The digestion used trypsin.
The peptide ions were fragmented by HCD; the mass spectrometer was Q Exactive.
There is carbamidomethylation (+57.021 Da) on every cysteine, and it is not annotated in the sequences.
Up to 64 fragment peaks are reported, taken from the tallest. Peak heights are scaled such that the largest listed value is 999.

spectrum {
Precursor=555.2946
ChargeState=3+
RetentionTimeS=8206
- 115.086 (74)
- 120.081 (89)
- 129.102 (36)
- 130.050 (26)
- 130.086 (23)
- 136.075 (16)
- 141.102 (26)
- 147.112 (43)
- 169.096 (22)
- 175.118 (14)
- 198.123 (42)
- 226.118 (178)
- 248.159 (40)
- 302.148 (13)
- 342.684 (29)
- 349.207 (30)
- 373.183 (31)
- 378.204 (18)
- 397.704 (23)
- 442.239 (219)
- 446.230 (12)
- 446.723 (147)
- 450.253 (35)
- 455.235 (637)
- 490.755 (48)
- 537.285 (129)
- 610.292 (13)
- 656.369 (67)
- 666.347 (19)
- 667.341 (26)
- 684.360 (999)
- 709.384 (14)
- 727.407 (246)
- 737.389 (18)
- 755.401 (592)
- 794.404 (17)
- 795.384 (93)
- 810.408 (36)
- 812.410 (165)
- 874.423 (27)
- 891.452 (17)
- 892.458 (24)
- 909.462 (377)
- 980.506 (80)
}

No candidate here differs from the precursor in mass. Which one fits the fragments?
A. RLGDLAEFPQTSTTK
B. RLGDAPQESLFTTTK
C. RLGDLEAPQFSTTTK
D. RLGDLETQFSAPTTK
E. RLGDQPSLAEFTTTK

Which one? C, RLGDLEAPQFSTTTK. How many b and y ions does each candidate match? 9 for A, 5 for B, 15 for C, 8 for D and 6 for E.

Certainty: 0.99
Peak identities:
mz,ion
120.081,immonium F
129.102,y1-H2O+
130.086,y1-NH3+
141.102,int AP-CO
147.112,y1+
169.096,int AP
198.123,int PQ-CO
226.118,int PQ
248.159,y2+
342.684,b6++
349.207,y3+
373.183,int PQF
378.204,b7++
397.704,y7-H2O++
442.239,b4+
446.230,y8-H2O++
446.723,y8-NH3++
450.253,y4+
455.235,y8++
490.755,b9++
537.285,y5+
656.369,a6+
666.347,b6-H2O+
667.341,b6-NH3+
684.360,b6+
727.407,a7+
737.389,b7-H2O+
755.401,b7+
794.404,y7-H2O+
795.384,y7-NH3+
812.410,y7+
891.452,y8-H2O+
909.462,y8+
980.506,b9+